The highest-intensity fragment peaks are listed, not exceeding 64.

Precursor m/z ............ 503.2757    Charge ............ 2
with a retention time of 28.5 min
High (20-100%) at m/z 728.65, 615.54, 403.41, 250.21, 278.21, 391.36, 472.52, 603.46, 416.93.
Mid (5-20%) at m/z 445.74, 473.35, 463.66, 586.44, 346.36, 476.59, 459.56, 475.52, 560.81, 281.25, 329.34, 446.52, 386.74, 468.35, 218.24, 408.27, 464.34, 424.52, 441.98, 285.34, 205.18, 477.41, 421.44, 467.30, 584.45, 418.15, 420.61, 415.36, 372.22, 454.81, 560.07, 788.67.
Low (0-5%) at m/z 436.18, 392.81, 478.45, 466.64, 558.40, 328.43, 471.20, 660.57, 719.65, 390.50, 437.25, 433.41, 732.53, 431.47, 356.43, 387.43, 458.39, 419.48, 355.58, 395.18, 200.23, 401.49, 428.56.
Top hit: [+57.0215]-GYILVGQAK (very likely)
PTMs: carbamidomethylation on the N-terminus
Formula: C46H76N12O13
Precursor error: -28.4 ppm
Intensity explained: 58%
Cleavages seen: 5 of 8
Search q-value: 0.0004
Organism: Homo sapiens
Measured neutral mass: 1004.537 Da
Labelled peaks: {"y2-H2O": 200.23, "y2": 218.24, "a2": 250.21, "b2": 278.21, "y3-NH3": 329.34, "y3": 346.36, "b3": 391.36, "y4": 403.41, "b5": 603.46, "y6": 615.54, "b6": 660.57, "y7": 728.65, "b7": 788.67}

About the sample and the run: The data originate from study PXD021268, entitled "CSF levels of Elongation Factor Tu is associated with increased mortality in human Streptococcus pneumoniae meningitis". Sample source (organism): Homo sapiens. Recorded for this sample: material: cerebrospinal fluid; clinical group: pneumococcal meningitis; time: hospital admission, before antibiotics. Enzymatic digestion was performed using trypsin. For these measurements the instrument was LTQ Orbitrap and fragmentation was done by CID. Fragment tolerance: 0.5 m/z.